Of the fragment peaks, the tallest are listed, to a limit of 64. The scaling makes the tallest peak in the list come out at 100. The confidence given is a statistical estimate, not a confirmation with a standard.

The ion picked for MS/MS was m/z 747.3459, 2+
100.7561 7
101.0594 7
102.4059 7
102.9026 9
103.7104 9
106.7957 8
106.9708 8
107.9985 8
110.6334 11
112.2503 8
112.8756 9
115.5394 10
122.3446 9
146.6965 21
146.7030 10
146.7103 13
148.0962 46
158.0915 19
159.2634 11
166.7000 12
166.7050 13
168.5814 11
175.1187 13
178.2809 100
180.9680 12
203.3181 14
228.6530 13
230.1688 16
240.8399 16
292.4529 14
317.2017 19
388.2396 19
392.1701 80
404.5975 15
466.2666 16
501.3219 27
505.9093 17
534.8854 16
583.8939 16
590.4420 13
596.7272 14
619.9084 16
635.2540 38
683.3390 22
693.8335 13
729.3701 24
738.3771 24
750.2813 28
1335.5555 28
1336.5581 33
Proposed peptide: (tmt)-SALQDDQDC(cam)GR (prob. 99%)
Molecular formula: C55[13C]4H97N18[15N]O24S; Precursor mass error: -0.4 ppm; Explained intensity: 28%; Bond coverage: 7 of 10; Neutral mass: 1492.677 Da; Residues the ladder does not order: Q4-D5, Q7-D8, C9-G10
Annotated peaks:
- y1-17, 158.09
- y1, 175.12
- intact tag, 230.17
- b1, 317.20
- b2, 388.24
- y3, 392.17
- b3, 501.32
- y5, 635.25
- y6, 750.28

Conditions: The study covers Canis lupus familiaris and Angiostrongylus vasorum. Recorded for this sample: material: plasma (citrate); health: healthy; tmt channels: Angiostrongylus vasorum ESP-treated and PBS control, 5 dogs each; extract: post-polymer N-terminal peptides (TAILS). Cleavage enzyme: trypsin. For these measurements the instrument was Orbitrap Fusion Lumos and fragmentation was done by HCD.